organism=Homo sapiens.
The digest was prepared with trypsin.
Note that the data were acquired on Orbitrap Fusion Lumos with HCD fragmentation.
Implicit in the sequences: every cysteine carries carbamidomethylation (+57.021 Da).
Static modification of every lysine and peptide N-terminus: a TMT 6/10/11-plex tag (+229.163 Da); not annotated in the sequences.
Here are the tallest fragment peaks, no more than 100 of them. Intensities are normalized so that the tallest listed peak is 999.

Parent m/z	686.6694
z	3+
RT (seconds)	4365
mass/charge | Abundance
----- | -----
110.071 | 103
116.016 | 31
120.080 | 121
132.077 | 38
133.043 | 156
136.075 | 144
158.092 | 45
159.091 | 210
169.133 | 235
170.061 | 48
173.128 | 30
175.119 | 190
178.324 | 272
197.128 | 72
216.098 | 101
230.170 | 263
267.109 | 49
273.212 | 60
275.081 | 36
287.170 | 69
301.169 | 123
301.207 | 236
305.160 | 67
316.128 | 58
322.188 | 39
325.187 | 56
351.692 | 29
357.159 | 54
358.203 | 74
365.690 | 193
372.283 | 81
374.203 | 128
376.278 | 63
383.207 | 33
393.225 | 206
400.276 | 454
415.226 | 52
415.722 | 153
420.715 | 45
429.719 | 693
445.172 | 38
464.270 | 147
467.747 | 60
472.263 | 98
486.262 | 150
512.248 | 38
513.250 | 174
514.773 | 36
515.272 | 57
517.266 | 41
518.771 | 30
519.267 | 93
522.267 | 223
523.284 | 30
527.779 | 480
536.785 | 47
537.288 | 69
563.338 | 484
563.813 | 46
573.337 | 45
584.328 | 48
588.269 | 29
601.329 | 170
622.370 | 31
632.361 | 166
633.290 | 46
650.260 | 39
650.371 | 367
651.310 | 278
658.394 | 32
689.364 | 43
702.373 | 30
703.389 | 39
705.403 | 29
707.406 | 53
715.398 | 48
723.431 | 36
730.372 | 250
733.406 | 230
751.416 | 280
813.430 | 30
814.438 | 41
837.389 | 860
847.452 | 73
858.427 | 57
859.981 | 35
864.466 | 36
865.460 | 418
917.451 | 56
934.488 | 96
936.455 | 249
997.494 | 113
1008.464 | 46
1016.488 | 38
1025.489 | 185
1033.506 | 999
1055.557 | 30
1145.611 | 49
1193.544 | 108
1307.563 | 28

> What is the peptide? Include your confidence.
  AVYSTNCPVWEEAFR 99%

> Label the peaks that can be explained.
imm(F) at 120.080; imm(C(cam)) at 133.043; imm(Y) at 136.075; y1-NH3 at 158.092; imm(W) at 159.091; int(PV-CO) at 169.133; y1 at 175.119; int(PV) at 197.128; int(TN) at 216.098; intact tag at 230.170; a1 at 273.212; int(NC) at 275.081; b1 at 301.207; y2-NH3 at 305.160; int(WE) at 316.128; y2 at 322.188; int(CPV) at 357.159; a2 at 372.283; int(PVW) at 383.207; y3 at 393.225; b2 at 400.276; int(WEE) at 445.172; int(PVWE) at 512.248; y4 at 522.267; b3 at 563.338; y9-H2O++ at 588.269; b4-H2O at 632.361; b4 at 650.371; y5 at 651.310; b5-H2O at 733.406; b5 at 751.416; y6 at 837.389; b6-H2O at 847.452; b6 at 865.460; y7 at 936.455; a7 at 997.494; b7-NH3 at 1008.464; y8-NH3 at 1016.488; b7 at 1025.489; y8 at 1033.506; y9 at 1193.544

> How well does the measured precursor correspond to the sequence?
Expected m/z 686.6699; deviation -0.8 ppm.

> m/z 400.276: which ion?
m/z 400.276 = b2; the first 2 residues (AV), charge 1+.

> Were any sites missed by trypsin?
Count: 0.

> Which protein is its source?
Extended synaptotagmin-1 (ESYT1, Q9BSJ8), residues 516 to 530.